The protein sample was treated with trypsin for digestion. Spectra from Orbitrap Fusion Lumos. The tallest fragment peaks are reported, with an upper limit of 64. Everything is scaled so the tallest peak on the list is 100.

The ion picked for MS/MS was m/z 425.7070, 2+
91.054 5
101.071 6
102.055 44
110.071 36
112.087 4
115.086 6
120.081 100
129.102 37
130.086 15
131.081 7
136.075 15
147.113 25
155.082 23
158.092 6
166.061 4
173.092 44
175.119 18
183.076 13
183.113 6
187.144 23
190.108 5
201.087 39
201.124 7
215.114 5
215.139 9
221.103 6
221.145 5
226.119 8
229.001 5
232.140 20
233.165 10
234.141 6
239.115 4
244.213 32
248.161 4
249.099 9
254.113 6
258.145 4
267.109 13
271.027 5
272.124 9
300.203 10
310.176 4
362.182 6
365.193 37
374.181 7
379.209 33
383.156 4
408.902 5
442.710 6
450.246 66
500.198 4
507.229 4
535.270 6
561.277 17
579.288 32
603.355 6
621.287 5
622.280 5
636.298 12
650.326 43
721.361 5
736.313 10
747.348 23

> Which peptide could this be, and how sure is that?
EAAEAFGR - very strong

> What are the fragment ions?
175.12  y1
232.14  y2
379.21  y3
450.25  y4
579.29  y5
650.33  y6
721.36  y7
201.09  b2
272.12  b3
158.09  y1-NH3
215.11  y2-NH3
362.18  y3-NH3
561.28  y5-H2O
183.08  b2-H2O
254.11  b3-H2O
383.16  b4-H2O
102.06  a1
173.09  a2
112.09  immonium R-NH3
120.08  immonium F

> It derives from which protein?
TPR repeat protein (EHI_091100, C4M7P7), residues 376 to 383.

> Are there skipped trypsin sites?
It has none.

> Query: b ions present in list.
b2 and b3.